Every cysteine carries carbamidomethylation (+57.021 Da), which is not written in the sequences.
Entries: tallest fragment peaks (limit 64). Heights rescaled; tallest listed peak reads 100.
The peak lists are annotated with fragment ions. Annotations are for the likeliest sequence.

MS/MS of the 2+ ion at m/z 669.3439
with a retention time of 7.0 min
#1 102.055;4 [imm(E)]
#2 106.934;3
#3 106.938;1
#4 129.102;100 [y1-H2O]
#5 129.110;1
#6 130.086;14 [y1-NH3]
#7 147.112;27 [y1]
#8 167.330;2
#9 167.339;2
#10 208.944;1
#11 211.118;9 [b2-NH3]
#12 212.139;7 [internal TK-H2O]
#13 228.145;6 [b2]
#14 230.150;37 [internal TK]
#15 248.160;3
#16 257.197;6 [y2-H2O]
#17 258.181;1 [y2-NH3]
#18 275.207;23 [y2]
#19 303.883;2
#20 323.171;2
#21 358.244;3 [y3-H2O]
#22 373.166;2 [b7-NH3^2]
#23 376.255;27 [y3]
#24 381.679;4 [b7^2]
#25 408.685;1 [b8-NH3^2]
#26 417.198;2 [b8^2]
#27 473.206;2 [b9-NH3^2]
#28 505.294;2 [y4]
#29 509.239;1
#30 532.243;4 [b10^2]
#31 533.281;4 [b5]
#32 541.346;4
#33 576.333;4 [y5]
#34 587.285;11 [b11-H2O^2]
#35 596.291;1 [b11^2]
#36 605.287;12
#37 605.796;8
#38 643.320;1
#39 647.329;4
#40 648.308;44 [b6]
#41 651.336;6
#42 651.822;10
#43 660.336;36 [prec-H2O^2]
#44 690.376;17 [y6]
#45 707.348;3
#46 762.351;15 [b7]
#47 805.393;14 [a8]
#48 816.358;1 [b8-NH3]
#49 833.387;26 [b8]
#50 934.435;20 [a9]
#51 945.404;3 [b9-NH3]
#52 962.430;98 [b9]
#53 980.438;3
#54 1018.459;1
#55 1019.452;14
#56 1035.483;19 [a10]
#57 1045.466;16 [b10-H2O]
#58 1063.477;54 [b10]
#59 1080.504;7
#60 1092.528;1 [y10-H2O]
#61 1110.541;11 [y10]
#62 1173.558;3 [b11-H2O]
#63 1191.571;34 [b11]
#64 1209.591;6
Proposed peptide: ARGTFDNAETKK
Certainty: very high, 99%
Modifications: none
Elemental formula: C56H92N18O20
Error: -0.2 ppm
Matched intensity: 88%
Cleavages seen: 8 of 11
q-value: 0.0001
Taxon: Homo sapiens
Measured neutral mass: 1336.673 Da
Order taken from the database: A1-R2, G3-F5

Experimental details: Sampled organism(s): Homo sapiens. Sample details: material: right atrium biopsy; clinical group: mitral valve regurgitation; fraction: 12. Enzyme: trypsin. Setup: Q Exactive, HCD.